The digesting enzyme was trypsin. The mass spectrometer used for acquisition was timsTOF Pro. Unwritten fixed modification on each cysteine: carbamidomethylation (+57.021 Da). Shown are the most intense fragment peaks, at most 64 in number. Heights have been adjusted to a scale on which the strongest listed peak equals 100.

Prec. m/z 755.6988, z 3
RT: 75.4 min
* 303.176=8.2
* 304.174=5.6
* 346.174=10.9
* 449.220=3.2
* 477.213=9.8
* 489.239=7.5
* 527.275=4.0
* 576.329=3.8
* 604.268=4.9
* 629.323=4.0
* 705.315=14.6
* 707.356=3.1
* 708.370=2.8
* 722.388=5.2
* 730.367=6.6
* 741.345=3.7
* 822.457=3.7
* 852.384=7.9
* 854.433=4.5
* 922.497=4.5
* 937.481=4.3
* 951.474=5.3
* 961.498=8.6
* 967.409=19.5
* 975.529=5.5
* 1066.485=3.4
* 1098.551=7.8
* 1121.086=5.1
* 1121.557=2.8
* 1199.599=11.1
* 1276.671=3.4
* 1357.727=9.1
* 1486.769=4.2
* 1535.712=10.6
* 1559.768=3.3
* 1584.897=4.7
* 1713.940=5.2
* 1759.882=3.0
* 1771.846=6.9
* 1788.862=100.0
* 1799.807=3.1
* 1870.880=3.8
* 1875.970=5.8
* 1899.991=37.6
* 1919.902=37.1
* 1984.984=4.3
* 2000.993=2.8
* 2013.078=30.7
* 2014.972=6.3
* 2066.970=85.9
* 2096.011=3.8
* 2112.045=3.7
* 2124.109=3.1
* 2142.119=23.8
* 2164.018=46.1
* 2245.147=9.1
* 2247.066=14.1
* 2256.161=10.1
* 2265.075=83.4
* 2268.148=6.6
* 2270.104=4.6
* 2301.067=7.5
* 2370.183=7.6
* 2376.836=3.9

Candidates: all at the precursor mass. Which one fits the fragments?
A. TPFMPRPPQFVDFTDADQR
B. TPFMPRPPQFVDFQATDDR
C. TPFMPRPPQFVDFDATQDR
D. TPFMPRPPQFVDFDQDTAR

A; TPFMPRPPQFVDFTDADQR. Matched b and y ions per candidate: 17 for A, 15 for B, 14 for C and 14 for D.

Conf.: 99%
Fragment ions: y15 (1788.86), y17 (2066.97), precursor (2265.08), y18 (2164.02), y16 (1919.90), y8 (967.41), y6 (705.32), b10 (1199.60), b3 (346.17), y13 (1535.71), b4 (477.21), y2 (303.18), y7 (852.38), y4 (489.24), y15-NH3 (1771.85), b6 (730.37), y5 (604.27), internal PFMPR (629.32), y9 (1066.49), a4 (449.22), b12^2+ (707.36)